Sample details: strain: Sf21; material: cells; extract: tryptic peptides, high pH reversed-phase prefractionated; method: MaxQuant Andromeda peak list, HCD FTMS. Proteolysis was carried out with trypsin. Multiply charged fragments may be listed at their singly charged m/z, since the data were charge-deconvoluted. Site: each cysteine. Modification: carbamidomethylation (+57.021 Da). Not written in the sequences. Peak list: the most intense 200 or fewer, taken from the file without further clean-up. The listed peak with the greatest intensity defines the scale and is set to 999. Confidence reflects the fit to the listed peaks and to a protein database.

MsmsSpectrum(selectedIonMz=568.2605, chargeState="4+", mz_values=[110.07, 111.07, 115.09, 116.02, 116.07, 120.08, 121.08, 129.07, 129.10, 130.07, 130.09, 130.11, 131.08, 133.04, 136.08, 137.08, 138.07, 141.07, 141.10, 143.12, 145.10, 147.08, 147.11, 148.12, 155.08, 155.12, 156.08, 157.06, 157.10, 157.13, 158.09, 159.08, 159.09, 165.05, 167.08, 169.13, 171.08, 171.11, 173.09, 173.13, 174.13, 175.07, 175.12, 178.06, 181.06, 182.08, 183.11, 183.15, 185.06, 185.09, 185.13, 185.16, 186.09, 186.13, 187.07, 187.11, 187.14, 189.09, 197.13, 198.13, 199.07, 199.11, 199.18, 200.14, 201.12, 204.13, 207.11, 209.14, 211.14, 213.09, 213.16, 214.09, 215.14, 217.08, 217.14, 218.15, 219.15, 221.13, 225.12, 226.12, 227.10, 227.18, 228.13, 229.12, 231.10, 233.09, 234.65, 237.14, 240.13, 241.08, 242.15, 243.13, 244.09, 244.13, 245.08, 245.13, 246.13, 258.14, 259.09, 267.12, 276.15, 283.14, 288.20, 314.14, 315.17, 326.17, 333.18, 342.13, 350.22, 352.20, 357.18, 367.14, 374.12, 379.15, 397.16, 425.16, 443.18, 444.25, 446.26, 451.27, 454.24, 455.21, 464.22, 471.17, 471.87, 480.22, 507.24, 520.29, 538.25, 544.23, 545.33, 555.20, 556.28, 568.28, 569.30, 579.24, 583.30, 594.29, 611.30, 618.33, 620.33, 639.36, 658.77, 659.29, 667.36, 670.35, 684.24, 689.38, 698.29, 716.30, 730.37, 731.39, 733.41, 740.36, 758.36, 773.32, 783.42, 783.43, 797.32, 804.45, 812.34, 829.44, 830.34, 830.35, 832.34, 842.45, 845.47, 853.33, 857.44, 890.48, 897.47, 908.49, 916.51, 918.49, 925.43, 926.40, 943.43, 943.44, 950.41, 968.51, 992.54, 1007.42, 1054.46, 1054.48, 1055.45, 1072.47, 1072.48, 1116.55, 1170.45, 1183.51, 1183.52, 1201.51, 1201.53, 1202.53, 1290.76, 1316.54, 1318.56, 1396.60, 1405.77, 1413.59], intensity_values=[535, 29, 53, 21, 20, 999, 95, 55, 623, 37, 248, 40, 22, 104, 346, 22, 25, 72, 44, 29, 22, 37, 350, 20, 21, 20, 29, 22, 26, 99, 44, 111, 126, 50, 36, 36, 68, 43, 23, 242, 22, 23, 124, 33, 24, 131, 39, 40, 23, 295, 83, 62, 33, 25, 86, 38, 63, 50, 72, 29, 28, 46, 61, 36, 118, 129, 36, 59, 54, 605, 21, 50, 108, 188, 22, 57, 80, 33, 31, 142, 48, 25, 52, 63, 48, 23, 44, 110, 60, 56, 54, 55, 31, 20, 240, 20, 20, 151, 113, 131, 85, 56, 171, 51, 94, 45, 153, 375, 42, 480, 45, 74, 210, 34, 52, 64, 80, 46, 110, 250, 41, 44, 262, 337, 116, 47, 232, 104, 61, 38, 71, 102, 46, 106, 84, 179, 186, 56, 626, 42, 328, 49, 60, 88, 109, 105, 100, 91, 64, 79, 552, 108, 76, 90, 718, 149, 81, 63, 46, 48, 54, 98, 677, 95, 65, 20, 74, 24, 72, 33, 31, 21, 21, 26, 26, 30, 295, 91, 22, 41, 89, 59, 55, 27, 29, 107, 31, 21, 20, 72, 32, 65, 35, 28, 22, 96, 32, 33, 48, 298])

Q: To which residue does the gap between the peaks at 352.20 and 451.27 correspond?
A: With a residue mass of 99.07, valine (V) matches the gap of 99.07.

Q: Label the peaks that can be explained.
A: y1 (147.11); y2 (276.15); y4 (464.22); y5 (579.24); y6 (716.30); y7 (773.32); y8 (830.34); y9 (943.43); y10 (1072.47); y11 (1201.51); y12 (1316.54); y12 2+ (658.77); y13 (1413.59); y13 3+ (471.87); b2 (215.14); b3 (352.20); b4 (451.27); b5 (611.30); b6 (758.36); b7 (857.44); y1-H2O (129.10); y1-NH3 (130.09); y2-H2O (258.14); y6-H2O (698.29); y8-H2O (812.34); y9-NH3 (926.40); y10-H2O (1054.46); y10-NH3 (1055.45); y11-H2O (1183.51); b2-H2O (197.13); b6-H2O (740.36); a2 (187.14); a5 (583.30); a6 (730.37); a7 (829.44); internal IG-CO (143.12); internal IG (171.11); internal PD-CO (185.09); internal HV-CO (209.14); internal PD (213.09); internal DE-CO (217.08); internal EI-H2O (225.12); internal IGG (228.13); internal EE-CO (231.10); internal HV (237.14); internal EE-H2O (241.08); internal EI (243.13); internal DE (245.08); internal EE (259.09); internal PDE (342.13); internal LHV (350.22); internal EIGG (357.18); internal GGHD (367.14); internal DEE (374.12); internal HVC (397.16); internal PDEE (471.17); internal HVCF (544.23); H immonium (110.07); F immonium (120.08); C(cam) immonium (133.04); H immonium iso1 (111.07); F immonium iso1 (121.08); y1-H2O iso1 (130.11); y1 iso1 (148.12); internal PD iso1 (214.09)

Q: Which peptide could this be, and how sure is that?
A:
1. TLHVCFVPDEEIGGHDGMEK | confident, 99%

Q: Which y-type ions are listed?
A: y1, y2, y4, y5, y6, y7, y8, y9, y10, y11, y12 and y13.